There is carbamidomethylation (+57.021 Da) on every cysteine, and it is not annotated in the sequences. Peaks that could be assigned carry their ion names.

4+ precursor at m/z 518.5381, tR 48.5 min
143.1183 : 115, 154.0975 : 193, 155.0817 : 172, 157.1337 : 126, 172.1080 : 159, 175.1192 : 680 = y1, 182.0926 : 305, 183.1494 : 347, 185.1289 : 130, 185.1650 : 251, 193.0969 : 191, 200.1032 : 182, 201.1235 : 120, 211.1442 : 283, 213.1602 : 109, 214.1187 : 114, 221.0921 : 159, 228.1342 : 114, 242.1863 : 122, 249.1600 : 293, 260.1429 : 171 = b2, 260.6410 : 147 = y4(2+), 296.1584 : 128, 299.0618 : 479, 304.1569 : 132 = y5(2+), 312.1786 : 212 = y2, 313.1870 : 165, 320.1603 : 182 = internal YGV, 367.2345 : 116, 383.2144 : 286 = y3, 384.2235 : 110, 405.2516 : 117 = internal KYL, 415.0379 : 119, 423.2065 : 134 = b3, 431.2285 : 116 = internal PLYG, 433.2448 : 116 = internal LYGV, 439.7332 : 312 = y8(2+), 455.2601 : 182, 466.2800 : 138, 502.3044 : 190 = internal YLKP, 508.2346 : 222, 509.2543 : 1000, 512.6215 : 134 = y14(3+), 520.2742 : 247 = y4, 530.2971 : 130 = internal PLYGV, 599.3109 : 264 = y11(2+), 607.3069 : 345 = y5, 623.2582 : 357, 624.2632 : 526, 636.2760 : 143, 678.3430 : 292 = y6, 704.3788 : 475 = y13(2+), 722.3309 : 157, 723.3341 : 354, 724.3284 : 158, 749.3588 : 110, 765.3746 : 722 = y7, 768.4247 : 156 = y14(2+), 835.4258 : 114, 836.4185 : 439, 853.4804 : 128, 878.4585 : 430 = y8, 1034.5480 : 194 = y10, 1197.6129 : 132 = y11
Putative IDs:
- MKYLKPLYGVLSASHAHR (confident)
PTMs: none
Elemental formula: C95H151N27O23S
Calculated monoisotopic mass: 2070.1197 Da
Mass error: +1.7 ppm
Intensity explained: 42%
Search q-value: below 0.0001
Protein match: Aminopeptidase N (MXAN_5137, Q1D232)
Protein positions: 538-555
Precursor neutral mass: 2070.123 Da
Order taken from the database: M1-K2, P6-L7, G9-V10

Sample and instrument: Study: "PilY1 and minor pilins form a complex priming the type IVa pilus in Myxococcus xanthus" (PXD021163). The sample was taken from Myxococcus xanthus DK 1622. Conditions of this sample: strain: DK1622 derivative. The sample was digested using trypsin. Data were collected on Q Exactive.